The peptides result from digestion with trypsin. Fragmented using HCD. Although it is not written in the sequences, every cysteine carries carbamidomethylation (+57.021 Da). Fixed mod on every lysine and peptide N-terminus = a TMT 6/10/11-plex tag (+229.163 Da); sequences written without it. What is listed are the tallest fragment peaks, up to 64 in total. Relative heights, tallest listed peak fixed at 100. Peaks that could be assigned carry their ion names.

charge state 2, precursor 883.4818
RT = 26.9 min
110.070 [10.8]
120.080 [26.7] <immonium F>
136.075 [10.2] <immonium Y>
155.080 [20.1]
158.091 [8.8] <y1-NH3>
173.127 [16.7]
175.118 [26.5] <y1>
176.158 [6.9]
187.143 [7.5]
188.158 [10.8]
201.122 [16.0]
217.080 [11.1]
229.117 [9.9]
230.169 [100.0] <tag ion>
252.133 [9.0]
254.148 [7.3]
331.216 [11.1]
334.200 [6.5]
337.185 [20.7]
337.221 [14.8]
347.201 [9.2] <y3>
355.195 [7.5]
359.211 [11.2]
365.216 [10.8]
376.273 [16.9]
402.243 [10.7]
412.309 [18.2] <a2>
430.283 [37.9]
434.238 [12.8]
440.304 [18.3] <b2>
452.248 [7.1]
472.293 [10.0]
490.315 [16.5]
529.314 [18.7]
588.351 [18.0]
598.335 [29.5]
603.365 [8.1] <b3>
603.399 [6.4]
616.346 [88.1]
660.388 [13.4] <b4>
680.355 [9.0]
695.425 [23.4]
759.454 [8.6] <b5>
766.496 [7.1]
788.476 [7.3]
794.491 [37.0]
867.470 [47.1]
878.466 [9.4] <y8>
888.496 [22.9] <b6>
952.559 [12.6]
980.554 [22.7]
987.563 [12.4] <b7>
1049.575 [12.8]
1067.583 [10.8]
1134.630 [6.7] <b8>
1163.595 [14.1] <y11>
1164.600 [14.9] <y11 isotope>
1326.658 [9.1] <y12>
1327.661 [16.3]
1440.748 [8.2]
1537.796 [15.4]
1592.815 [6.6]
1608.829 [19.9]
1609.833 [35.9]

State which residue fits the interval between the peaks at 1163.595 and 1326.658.
The residue mass of tyrosine (Y) is 163.063, which matches the gap of 163.063.

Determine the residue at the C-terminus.
The residue is arginine (R).

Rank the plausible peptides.
PLYGVEVFVGETAR
Conf.: 0.99
Other candidates: -